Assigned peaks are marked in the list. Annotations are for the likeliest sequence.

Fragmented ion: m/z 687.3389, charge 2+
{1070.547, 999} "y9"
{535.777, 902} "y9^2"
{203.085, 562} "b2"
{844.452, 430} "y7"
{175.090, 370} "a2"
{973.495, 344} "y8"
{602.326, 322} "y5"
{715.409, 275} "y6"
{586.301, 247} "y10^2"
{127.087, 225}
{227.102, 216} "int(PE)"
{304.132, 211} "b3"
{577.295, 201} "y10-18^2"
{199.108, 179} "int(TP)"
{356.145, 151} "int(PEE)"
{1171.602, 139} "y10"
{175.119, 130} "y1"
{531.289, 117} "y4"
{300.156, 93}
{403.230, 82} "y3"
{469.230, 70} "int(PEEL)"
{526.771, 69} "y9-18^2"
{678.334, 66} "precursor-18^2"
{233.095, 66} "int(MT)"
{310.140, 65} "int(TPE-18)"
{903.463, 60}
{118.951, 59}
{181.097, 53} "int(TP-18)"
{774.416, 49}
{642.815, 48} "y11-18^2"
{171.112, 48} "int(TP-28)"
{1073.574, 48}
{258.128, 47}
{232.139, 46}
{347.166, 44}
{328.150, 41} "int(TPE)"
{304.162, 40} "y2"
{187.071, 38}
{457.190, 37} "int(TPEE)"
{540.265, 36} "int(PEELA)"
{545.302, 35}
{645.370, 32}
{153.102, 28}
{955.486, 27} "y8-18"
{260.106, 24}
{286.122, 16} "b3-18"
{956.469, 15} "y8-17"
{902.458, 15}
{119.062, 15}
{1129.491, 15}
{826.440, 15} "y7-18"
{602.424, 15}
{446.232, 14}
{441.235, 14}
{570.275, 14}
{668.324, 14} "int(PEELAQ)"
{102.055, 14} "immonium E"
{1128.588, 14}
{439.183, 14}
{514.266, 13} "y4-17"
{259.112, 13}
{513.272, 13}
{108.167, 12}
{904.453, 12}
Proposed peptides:
#1 AMTPEELAQVER 99%
PTMs: none | Backbone bonds with an ion: 10 of 11 | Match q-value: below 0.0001 | Protein: Alanine--tRNA ligase (alaS, A1AZL6) | Taxon: Paracoccus denitrificans | Neutral mass: 1372.663 Da | Stretches of unproven order: A1-M2

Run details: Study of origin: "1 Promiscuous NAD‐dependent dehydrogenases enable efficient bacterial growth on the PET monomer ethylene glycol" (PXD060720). The origin of the sample is Paracoccus denitrificans SD1. Sample details: material: cells. Digestion protease: trypsin. The spectra come from Orbitrap Exploris 480, and fragmentation was by HCD.